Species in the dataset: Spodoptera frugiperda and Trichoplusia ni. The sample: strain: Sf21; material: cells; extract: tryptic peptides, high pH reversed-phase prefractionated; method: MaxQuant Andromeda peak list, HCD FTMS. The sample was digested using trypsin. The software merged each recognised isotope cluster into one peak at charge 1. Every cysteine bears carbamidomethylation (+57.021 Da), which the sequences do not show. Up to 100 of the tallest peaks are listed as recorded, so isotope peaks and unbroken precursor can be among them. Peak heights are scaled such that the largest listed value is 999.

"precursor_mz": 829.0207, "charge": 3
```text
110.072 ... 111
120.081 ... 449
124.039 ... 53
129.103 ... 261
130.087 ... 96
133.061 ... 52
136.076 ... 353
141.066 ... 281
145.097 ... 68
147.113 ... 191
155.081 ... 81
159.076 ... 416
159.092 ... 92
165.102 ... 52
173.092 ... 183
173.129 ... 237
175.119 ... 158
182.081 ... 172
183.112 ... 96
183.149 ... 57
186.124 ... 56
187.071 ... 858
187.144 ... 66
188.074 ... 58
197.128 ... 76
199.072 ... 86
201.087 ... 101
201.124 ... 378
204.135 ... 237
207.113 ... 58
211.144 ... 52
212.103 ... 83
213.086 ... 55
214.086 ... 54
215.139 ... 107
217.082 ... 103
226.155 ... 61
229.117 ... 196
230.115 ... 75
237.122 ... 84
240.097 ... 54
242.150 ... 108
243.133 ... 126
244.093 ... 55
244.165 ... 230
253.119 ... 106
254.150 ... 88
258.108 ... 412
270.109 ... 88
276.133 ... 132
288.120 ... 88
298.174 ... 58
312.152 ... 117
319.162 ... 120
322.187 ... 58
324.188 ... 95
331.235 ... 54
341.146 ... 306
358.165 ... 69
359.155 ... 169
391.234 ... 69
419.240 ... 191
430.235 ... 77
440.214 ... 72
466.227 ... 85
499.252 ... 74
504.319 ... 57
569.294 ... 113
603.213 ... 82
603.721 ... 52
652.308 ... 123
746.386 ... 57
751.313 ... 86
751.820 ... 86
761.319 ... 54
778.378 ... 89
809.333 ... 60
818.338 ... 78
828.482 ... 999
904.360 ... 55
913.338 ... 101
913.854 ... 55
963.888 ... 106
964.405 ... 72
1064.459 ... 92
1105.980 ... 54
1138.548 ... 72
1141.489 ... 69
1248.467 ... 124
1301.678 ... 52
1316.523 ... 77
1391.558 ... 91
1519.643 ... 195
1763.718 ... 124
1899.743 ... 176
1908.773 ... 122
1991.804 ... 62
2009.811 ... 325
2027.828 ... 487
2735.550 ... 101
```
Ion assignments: 147.113 (y1), 204.135 (y2), 319.162 (y3), 466.227 (y4), 652.308 (y5), 1138.548 (y10), 1763.718 (y16), 963.888 (y17++), 2027.828 (y18), 187.071 (b2), 258.108 (b3), 359.155 (b4), 129.103 (y1-H2O), 130.087 (y1-NH3), 186.124 (y2-H2O), 809.333 (y15-NH3++), 1908.773 (y17-H2O), 2009.811 (y18-H2O), 1141.489 (y21-NH3++), 240.097 (b3-H2O), 341.146 (b4-H2O), 440.214 (b5-H2O), 159.076 (a2), 230.115 (a3), 145.097 (int. AT-CO), 155.081 (int. AT-H2O), 173.092 (int. AT), 173.129 (int. TV-CO), 183.112 (int. TV-H2O), 201.087 (int. EA), 201.124 (int. TV), 242.150 (int. IQ), 120.081 (imm. F), 136.076 (imm. Y), 159.092 (imm. W), 188.074 (b2 iso1)
Possible peptides: {"GEATVTYEDSNAASSAIQWFDGK and a calcium ion in place of two protons (+37.947 Da), position not fixed by the fragments": "90%"}
Measured neutral mass: 2484.040 Da